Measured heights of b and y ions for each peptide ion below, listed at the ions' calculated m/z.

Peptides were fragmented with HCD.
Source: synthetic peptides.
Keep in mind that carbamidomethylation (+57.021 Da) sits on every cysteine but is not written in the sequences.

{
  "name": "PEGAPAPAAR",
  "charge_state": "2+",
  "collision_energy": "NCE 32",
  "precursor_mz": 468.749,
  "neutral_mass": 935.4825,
  "ions": [[582.336, 100, "y(6)"], [710.394, 63, "y(8)"], [284.124, 39, "b(3)"], [839.437, 30, "y(9)"], [227.103, 25, "b(2)"], [355.161, 19, "b(4)"], [414.246, 10, "y(4)"], [175.119, 7, "y(1)"], [291.672, 6, "y(6)^2+"], [653.373, 6, "y(7)"], [485.283, 4, "y(5)"]]
}

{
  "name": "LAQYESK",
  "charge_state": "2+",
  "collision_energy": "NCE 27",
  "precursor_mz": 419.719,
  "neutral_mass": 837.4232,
  "ions": [[725.346, 100, "y(6)"], [654.309, 74, "y(5)"], [185.128, 44, "b(2)"], [234.145, 35, "y(2)"], [526.251, 32, "y(4)"], [147.113, 16, "y(1)"], [313.187, 9, "b(3)"], [363.187, 8, "y(3)"]]
}

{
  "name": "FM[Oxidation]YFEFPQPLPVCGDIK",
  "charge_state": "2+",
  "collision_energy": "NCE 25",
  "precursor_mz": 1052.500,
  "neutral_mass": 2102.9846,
  "ions": [[1223.645, 100, "y(11)"], [788.397, 48, "y(7)"], [998.534, 38, "y(9)"], [881.354, 30, "b(6)"], [1370.714, 27, "y(12)"], [734.285, 23, "b(5)"], [458.174, 22, "b(3)"], [295.111, 21, "b(2)"], [592.276, 11, "y(5)"], [605.243, 11, "b(4)"], [1499.756, 11, "y(13)"], [1316.602, 10, "b(10)"], [1106.465, 8, "b(8)"], [260.197, 5, "y(2)"], [432.245, 5, "y(4)"], [1646.825, 5, "y(14)"], [1809.888, 5, "y(15)"], [612.326, 4, "y(11)^2+"], [905.448, 4, "y(15)^2+"], [147.113, 2, "y(1)"], [685.860, 2, "y(12)^2+"], [1126.593, 2, "y(10)"], [691.344, 1, "y(6)"], [901.481, 1, "y(8)"], [978.407, 1, "b(7)"]]
}

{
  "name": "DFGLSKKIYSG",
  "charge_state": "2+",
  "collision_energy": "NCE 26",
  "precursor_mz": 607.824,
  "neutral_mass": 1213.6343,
  "ions": [[550.311, 100, "y(10)^2+"], [476.777, 80, "y(9)^2+"], [320.124, 68, "b(3)"], [782.441, 46, "y(7)"], [526.792, 31, "b(9)^2+"], [263.103, 30, "b(2)"], [952.546, 26, "y(9)"], [326.135, 24, "y(3)"], [163.071, 22, "y(2)"], [889.514, 21, "b(8)"], [570.308, 13, "b(10)^2+"], [433.208, 12, "b(4)"], [695.409, 12, "y(6)"], [1052.578, 11, "b(9)"], [448.266, 10, "y(8)^2+"], [567.314, 10, "y(5)"], [776.430, 10, "b(7)"], [520.240, 7, "b(5)"], [895.525, 7, "y(8)"], [391.724, 4, "y(7)^2+"], [445.261, 3, "b(8)^2+"], [648.335, 1, "b(6)"]]
}

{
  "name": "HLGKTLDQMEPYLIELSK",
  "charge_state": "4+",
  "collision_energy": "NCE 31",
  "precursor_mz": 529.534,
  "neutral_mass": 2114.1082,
  "ions": [[589.356, 100, "y(5)"], [577.287, 85, "b(10)^2+"], [702.440, 70, "y(6)"], [625.814, 64, "b(11)^2+"], [476.271, 61, "y(4)"], [707.345, 39, "b(12)^2+"], [234.145, 38, "y(2)"], [347.229, 35, "y(3)"], [251.150, 32, "b(2)"], [512.766, 31, "b(9)^2+"], [147.113, 29, "y(1)"], [481.781, 17, "y(8)^2+"], [962.556, 15, "y(8)"], [447.246, 13, "b(8)^2+"], [865.503, 12, "y(7)"], [1153.567, 12, "b(10)"], [765.425, 11, "b(7)"], [763.887, 8, "b(13)^2+"], [893.484, 8, "b(8)"], [351.723, 3, "y(6)^2+"], [383.216, 3, "b(7)^2+"], [295.181, 2, "y(5)^2+"], [433.255, 2, "y(7)^2+"]]
}

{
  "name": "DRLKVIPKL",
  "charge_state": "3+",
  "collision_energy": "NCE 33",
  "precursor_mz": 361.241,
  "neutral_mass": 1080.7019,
  "ions": [[513.314, 100, "b(4)"], [357.250, 92, "y(3)"], [272.135, 62, "b(2)"], [260.197, 47, "y(2)"], [612.383, 46, "b(5)"], [306.695, 29, "b(5)^2+"], [132.102, 24, "y(1)"], [385.219, 22, "b(3)"], [725.467, 22, "b(6)"], [470.334, 13, "y(4)"], [363.237, 12, "b(6)^2+"], [257.161, 3, "b(4)^2+"], [179.128, 2, "y(3)^2+"], [411.763, 2, "b(7)^2+"], [475.811, 2, "b(8)^2+"], [569.402, 1, "y(5)"]]
}

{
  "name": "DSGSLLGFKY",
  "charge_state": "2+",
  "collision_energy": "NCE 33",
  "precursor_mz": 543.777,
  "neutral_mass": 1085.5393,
  "ions": [[514.266, 100, "y(4)"], [310.176, 98, "y(2)"], [884.488, 85, "y(8)"], [627.350, 84, "y(5)"], [203.066, 58, "b(2)"], [740.434, 36, "y(6)"], [182.081, 31, "y(1)"], [347.120, 29, "b(4)"], [827.466, 26, "y(7)"], [457.245, 20, "y(3)"], [460.204, 13, "b(5)"], [260.088, 8, "b(3)"], [573.288, 7, "b(6)"], [630.309, 4, "b(7)"], [971.520, 4, "y(9)"]]
}

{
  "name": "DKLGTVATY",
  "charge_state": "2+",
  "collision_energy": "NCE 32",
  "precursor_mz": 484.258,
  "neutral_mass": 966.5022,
  "ions": [[182.081, 100, "y(1)"], [283.129, 53, "y(2)"], [614.351, 19, "b(6)"], [685.388, 19, "b(7)"], [244.129, 13, "b(2)"], [357.213, 11, "b(3)"], [515.282, 11, "b(5)"], [786.436, 7, "b(8)"], [258.145, 2, "b(5)^2+"], [343.198, 2, "b(7)^2+"], [354.166, 2, "y(3)"], [393.721, 2, "b(8)^2+"], [724.388, 2, "y(7)"]]
}

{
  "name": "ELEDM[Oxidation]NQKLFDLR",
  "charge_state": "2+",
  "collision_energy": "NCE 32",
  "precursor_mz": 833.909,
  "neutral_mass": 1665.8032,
  "ions": [[288.203, 100, "y(2)"], [663.382, 17, "y(5)"], [550.298, 16, "y(4)"], [175.119, 13, "y(1)"], [791.477, 13, "y(6)"], [403.230, 9, "y(3)"], [243.134, 7, "b(2)"], [1033.579, 7, "y(8)"], [919.536, 6, "y(7)"], [590.811, 5, "y(9)^2+"], [648.324, 4, "y(10)^2+"], [712.846, 4, "y(11)^2+"], [1379.615, 4, "b(11)"], [487.203, 2, "b(4)"], [769.388, 2, "y(12)^2+"], [876.340, 2, "b(7)"], [372.177, 1, "b(3)"]]
}